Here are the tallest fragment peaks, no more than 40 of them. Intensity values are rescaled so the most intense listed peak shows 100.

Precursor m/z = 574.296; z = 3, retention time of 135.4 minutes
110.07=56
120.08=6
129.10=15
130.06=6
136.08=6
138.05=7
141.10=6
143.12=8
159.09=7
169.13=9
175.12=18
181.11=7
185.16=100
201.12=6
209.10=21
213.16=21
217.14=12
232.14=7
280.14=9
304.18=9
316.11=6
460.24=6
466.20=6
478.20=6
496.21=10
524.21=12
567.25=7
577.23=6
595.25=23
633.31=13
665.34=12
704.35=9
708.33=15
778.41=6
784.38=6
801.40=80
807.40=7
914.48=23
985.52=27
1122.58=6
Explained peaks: y1 (175.12); y2 (232.14); y5 (633.31); y6 (704.35); y7 (801.40); y8 (914.48); y9 (985.52); y10 (1122.58); b2 (213.16); b8 (807.40); y7-NH3 (784.38); a2 (185.16); int AH-CO (181.11); int AH (209.10); int AAH (280.14); int EDA (316.11); imm. H (110.07); imm. W (159.09)
ID: VIEDAAHALPASWQGR
Estimated confidence: near certain, 99%
Molecular formula: C76H117N23O23 | Theoretical neutral mass: 1719.8693 Da | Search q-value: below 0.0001 | Residues the ladder does not order: V1-I2, E3-A6, S12-Q14

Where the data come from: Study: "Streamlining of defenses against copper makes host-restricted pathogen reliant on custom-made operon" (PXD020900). Organism of origin: Bordetella bronchiseptica. Recorded for this sample: material: cells; medium: Stainer-Scholte medium. Proteins were digested with trypsin. Mass spectrometer: Q Exactive.